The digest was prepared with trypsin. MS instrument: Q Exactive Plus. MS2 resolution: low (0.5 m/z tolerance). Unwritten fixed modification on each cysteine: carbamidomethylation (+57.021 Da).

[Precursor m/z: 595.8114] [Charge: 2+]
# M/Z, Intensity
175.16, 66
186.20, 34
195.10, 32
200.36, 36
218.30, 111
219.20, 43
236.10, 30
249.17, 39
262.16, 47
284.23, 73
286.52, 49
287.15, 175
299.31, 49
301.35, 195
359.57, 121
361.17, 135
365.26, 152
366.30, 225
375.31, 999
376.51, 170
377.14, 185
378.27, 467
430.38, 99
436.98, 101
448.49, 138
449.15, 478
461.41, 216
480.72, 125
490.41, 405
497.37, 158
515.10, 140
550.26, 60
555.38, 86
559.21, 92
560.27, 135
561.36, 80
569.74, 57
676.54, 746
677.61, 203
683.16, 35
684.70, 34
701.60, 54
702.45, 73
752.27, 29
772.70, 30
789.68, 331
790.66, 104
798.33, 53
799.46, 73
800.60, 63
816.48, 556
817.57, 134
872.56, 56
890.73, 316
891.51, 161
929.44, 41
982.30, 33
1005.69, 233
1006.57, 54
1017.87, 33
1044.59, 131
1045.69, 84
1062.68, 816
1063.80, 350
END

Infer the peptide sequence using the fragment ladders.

Precursor (2+) at m/z 595.8114: neutral mass 1189.608 Da.

The y ladder begins at 19.018 (water plus a proton) and is read from the C-terminus:
y1 175.16: +156.14 = R
y2 262.16: +87.00 = S
y3 375.31: +113.15 = L/I
y4 490.41: +115.10 = D
y5 676.54: +186.13 = W
y6 789.68: +113.14 = L/I
y7 890.73: +101.05 = T
y8 1005.69: +114.96 = D
y9 1062.68: +56.99 = G
Taking the last y ion from MH+ leaves 127.94 = K/Q

b ions read from the N-terminal end; the starting point is a proton (1.007):
b2 186.20: +185.19 = a mass that would fit A + N, or G + K/Q
b3 301.35: +115.15 = D
b? 701.60: +400.25 = an open gap
b? 816.48: +114.88 = D
b? 929.44: +112.96 = L/I
From the end of the b ladder to the whole peptide (MH+, less water): 243.16 = a mass that would fit D + K/Q, or E + N, or G + W, or R + S

The spectrum matches KGDTLWDLSR, whose calculated mass is 1189.609 Da. Telling L from I or K from Q takes more than these masses.

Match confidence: confident
Identified fragments: y1 (175.16), b2 (186.20), y2 (262.16), b3-NH3 (284.23), b3 (301.35), y3 (375.31), y4 (490.41), b5-H2O (497.37), y5 (676.54), y5 iso1 (677.61), b6 (701.60), y6-NH3 (772.70), y6 (789.68), y6 iso1 (790.66), b7-NH3 (799.46), b7 (816.48), b7 iso1 (817.57), y7-H2O (872.56), y7 (890.73), b8 (929.44), y8 (1005.69), y8 iso1 (1006.57), y9-H2O (1044.59), y9-H2O iso1 (1045.69), y9 (1062.68), y9 iso1 (1063.80)